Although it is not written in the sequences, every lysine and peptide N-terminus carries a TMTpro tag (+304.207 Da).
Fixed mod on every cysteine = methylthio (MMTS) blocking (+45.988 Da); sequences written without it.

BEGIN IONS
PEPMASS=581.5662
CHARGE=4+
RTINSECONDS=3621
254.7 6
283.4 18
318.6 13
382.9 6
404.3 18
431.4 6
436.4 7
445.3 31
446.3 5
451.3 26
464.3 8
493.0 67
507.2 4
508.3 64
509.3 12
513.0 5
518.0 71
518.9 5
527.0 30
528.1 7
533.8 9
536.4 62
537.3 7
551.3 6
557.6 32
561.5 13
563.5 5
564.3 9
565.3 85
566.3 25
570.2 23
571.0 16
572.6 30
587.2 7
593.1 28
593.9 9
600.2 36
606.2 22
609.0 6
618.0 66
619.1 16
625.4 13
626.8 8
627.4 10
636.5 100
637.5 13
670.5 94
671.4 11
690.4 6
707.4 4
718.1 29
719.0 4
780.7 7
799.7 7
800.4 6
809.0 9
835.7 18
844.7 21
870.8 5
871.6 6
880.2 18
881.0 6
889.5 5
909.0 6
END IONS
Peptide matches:
1. VPATDTYSISGYGAAGGK (high, 99%)
Mods: only the fixed ones
From protein: ALK tyrosine kinase receptor (ALK, Q9UM73)
Protein positions: 728-745
Neutral mass: 2322.236 Da
Annotated peaks:
y2 2+ 254.7
y3 2+ 283.4
y6 2+ 382.9
b1 404.3
y1 451.3
y7 2+ 464.3
y8 2+ 493.0
y2 508.3
y2 M+1 509.3
y9 2+ 536.4
y3 565.3
y3 M+1 566.3
y10 2+ 593.1
b9-H2O 2+ 618.0
y11 2+ or y4 636.5
b10 2+ 670.5
y5 707.4
y12 2+ 718.1
b13 2+ 809.0
b14-H2O 2+ 835.7
b14 2+ 844.7
b15 2+ 880.2
b6 889.5

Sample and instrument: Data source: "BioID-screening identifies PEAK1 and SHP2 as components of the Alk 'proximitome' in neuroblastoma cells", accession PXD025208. Origin (species): Homo sapiens. Proteins were cut into peptides with trypsin. The measurements used Orbitrap Fusion Lumos as the mass spectrometer and CID for fragmentation. Low-resolution MS/MS; allow 0.5 m/z on fragment masses.